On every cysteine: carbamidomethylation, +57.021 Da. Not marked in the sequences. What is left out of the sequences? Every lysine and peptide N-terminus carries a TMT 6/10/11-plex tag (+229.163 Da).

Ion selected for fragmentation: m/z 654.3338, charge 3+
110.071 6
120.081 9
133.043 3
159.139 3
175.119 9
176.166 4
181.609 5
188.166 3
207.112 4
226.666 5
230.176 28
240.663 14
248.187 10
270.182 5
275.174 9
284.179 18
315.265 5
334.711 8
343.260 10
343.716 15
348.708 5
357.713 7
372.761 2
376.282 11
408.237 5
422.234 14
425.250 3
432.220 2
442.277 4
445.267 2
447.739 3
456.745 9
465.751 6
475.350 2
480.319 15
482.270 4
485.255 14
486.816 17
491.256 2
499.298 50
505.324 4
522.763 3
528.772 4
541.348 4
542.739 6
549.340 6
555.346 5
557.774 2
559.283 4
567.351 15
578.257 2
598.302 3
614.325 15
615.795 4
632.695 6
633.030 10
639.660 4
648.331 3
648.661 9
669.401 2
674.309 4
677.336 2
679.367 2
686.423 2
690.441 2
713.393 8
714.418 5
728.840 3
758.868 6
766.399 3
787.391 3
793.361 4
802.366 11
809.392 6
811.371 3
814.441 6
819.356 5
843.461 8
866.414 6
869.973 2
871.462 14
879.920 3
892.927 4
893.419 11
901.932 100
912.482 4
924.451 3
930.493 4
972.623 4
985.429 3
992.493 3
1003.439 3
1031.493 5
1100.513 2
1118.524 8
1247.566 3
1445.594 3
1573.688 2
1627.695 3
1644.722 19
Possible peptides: {"IHSFESCGTVDGPGIR": "99%"}
Elemental formula: C81[13C]4H134N23[15N]O27S
Calculated mass: 1959.9676 Da
Mass error: +6.1 ppm
Intensity explained: 43%
Bond coverage: 13 of 15
Protein match: Pyruvate formate-lyase 1-activating enzyme (pflA, P0A9N6)
Measured neutral mass: 1959.980 Da
Order not shown by the fragments: P13-I15
Fragment annotation: y1 175.119, y4 442.277, y5 499.298, y6 614.325, y7 713.393, y8 814.441, y9 871.462, y10 1031.493, y11 1118.524, y12 1247.566, b1 343.260, b2 480.319, b2 2+ 240.663, b3 567.351, b3 2+ 284.179, b4 714.418, b4 2+ 357.713, b5 843.461, b5 2+ 422.234, b6 930.493, b6 2+ 465.751, y4-NH3 425.250, y5-NH3 482.270, y11-H2O 1100.513, b3-H2O 549.340, b3-H2O 2+ 275.174, b4-H2O 2+ 348.708, b6-H2O 912.482, b6-H2O 2+ 456.745, b9-H2O 2+ 615.795, a1 315.265, a4 686.423, precursor-H2O 3+ 648.331, precursor-NH3 3+ 648.661, immonium H 110.071, immonium F 120.081, immonium C(cam) 133.043

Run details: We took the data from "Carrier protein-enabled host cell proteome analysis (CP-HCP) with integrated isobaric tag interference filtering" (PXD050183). Taxonomy: Escherichia coli. Peptides were produced with trypsin as the protease. Instrument: Orbitrap Fusion; fragmentation: HCD.